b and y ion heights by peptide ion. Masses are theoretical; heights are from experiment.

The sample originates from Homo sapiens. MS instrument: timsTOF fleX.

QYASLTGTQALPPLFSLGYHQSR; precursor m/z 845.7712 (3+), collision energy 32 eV
264.1379 71 y4^2
292.1292 61 b2
363.1663 42 b3
390.2096 7 y3
430.7223 71 y7^2
450.1983 38 b4
474.2383 74 y8^2
527.2685 70 y4
563.2824 54 b5
664.3301 39 b6
690.3318 35 y5
701.3673 100 y12^2
721.3516 85 b7
747.3533 36 y6
757.9094 59 y13^2
793.4279 39 y14^2
822.3992 37 b8
857.4572 46 y15^2
860.4373 21 y7
907.9810 70 y16^2
936.4918 88 y17^2
947.4694 54 y8
950.4578 33 b9
987.0156 77 y18^2
1021.4949 43 b10
1043.5576 69 y19^2
1087.0736 51 y20^2
1094.5377 66 y9
1122.5922 54 y21^2
1134.5790 83 b11
1401.7274 35 y12

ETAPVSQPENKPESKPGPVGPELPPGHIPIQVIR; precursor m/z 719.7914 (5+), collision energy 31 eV
613.8721 62 y11^2
725.4669 66 y6
811.9725 100 y15^2
975.6098 23 y8
987.0702 10 y19^2
1129.6841 70 y10

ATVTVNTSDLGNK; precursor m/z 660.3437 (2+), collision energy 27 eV
272.1605 37 b3
373.2082 11 b4
472.2766 21 b5
586.3195 28 b6
734.3679 63 y7
774.3992 100 b8
848.4108 50 y8
947.4792 48 y9
1048.5270 66 y10
1059.5317 30 b11
1147.5953 74 y11

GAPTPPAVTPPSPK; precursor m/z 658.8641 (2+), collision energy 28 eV
327.1663 50 b4
424.2191 48 b5
525.3031 39 y5
592.3090 42 b7
626.3508 41 y6
691.3774 28 b8
725.4192 28 y7
792.4250 57 b9
796.4564 39 y8
893.5091 14 y9
990.5619 100 y10
1091.6095 36 y11
1188.6624 34 y12

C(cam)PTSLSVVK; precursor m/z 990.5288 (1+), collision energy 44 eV
258.0907 100 b2
446.1704 87 b4
559.2545 17 b5
646.2865 67 b6
745.3549 71 b7
844.4233 81 b8

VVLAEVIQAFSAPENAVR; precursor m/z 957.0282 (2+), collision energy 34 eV
274.1874 45 y2
383.2653 46 b4
459.2674 63 y4
512.3079 48 b5
611.3763 63 b6
685.3628 91 y6
724.4603 57 b7
756.3999 56 y7
843.4319 84 y8
852.5189 35 b8
923.5560 62 b9
990.5003 50 y9
1061.5375 52 y10
1070.6245 18 b10
1157.6565 92 b11
1189.5961 66 y11
1228.6936 75 b12
1302.6801 100 y12
1401.7485 57 y13